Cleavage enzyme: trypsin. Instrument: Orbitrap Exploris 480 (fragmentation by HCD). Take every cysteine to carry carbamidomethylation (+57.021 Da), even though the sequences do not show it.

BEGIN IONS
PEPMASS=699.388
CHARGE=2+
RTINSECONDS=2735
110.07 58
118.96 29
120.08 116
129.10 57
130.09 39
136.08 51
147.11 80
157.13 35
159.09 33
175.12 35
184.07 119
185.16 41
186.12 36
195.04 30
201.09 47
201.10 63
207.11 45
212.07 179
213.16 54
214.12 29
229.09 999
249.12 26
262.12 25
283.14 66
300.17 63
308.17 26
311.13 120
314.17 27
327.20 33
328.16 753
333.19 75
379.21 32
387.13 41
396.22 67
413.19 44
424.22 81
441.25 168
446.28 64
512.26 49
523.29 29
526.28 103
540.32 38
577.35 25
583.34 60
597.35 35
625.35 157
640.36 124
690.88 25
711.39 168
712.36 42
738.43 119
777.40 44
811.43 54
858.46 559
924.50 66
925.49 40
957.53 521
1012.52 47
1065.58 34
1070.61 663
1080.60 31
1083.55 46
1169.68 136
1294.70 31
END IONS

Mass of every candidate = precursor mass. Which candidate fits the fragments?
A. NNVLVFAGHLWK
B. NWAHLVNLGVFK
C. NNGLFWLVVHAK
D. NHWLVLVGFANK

The answer is A. Series b and y, matched ions: 15 for A, 1 for B, 3 for C and 1 for D.

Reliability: 99%
Marked peaks: y1 147.11, y2 333.19, y3 446.28, y4 583.34, y5 640.36, y6 711.39, y7 858.46, y8 957.53, y9 1070.61, y10 1169.68, b2 229.09, b3 328.16, b4 441.25, b5 540.32, b10 1065.58, y1-H2O 129.10, y1-NH3 130.09, b2-NH3 212.07, b3-NH3 311.13, b4-NH3 424.22, b5-NH3 523.29, a2 201.10, a3 300.17, precursor-NH3^2 690.88, int. VL-CO 185.16, int. NV-CO 186.12, int. VL 213.16, int. NV 214.12, int. GHL 308.17, int. NVL 327.20, int. AGHL 379.21, int. FAGH 413.19, imm. H 110.07, imm. F 120.08, imm. W 159.09